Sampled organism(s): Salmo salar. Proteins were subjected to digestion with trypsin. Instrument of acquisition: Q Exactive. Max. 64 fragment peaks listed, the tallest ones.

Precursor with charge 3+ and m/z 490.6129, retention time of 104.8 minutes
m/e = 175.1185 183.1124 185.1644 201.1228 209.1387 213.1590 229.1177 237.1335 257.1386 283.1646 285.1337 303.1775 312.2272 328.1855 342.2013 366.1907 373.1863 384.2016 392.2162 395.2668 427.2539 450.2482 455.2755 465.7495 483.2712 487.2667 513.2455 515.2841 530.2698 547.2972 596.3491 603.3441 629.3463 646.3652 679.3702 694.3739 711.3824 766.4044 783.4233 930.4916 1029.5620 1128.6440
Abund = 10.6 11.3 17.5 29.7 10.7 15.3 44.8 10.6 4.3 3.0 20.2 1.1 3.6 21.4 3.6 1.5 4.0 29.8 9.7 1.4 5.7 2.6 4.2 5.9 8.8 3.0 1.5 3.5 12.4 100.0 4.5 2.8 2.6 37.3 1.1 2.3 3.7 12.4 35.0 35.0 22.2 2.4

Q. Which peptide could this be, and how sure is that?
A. IDLVVFHVPFQR [99%]

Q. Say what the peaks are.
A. y1 (175.12); internal LV-CO (185.16); a2 (201.12); internal HV-CO (209.14); internal LV (213.16); b2 (229.12); internal HV (237.13); internal FH-CO (257.14); internal FH (285.13); y2 (303.18); internal LVV (312.23); internal DLV (328.19); b3 (342.20); internal PFQ (373.19); internal VFH (384.20); y6²⁺ (392.22); internal DLVV (427.25); y3 (450.25); y7²⁺ (465.75); internal VVFH (483.27); y8²⁺ (515.28); y4-NH3 (530.27); y4 (547.30); y5 (646.37); y6-NH3 (766.40); y6 (783.42); y7 (930.49); y8 (1029.56)

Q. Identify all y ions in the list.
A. y1, y2, y3, y4, y5, y6, y7 and y8.